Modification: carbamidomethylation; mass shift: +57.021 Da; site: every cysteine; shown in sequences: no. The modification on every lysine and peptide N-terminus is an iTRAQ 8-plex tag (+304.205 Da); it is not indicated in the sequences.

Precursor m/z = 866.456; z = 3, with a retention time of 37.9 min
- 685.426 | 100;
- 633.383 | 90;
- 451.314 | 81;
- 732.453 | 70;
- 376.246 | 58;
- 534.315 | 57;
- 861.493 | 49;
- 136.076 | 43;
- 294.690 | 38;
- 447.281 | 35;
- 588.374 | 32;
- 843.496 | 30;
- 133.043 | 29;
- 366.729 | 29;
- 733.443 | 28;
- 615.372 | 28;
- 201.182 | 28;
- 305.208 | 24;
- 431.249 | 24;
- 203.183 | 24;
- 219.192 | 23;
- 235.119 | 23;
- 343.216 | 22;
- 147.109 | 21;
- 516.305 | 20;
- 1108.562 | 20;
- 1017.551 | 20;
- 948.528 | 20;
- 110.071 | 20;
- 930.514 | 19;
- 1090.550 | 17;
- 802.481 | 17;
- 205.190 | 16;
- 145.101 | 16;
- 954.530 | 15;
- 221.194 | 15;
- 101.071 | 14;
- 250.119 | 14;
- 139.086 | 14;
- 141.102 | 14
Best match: AASVVESCINYQQGTPHK
Confidence: 99%
Formula: C98[13C]14H181N31[15N]2O35S | Calculated mass: 2596.3529 Da | Intensity explained: 76% | Bond coverage: 12 of 17 | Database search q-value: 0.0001 | Protein's organism: Capra hircus | Precursor neutral mass: 2596.346 Da
Identified fragments:
| m/z | ion |
|---|---|
| 101.07 | imm. Q |
| 110.07 | imm. H |
| 133.04 | imm. C(cam) |
| 136.08 | imm. Y |
| 235.12 | PH internal |
| 294.69 | y2(2+) |
| 305.21 | tag ion |
| 343.22 | y3(2+) |
| 376.25 | b1 |
| 447.28 | b2 |
| 451.31 | y1 |
| 516.31 | b3-H2O |
| 534.32 | b3 |
| 588.37 | y2 |
| 615.37 | b4-H2O |
| 633.38 | b4 |
| 685.43 | y3 |
| 732.45 | b5 |
| 843.50 | y5 |
| 861.49 | b6 |
| 930.51 | b7-H2O |
| 948.53 | b7 |
| 954.53 | y6-NH3 |
| 1090.55 | b8-H2O |
| 1108.56 | b8 |

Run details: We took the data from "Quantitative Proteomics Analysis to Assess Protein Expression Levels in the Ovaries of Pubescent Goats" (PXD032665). Sample organism: Capra hircus. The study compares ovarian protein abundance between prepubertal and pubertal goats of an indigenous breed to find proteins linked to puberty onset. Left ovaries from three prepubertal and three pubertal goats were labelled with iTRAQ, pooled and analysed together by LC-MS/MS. Experimental condition: strain: Anhui white goat; material: ovary; itraq mix: prepubertal and pubertal ovaries. Proteins were proteolysed with trypsin. Spectrometer: Q Exactive HF.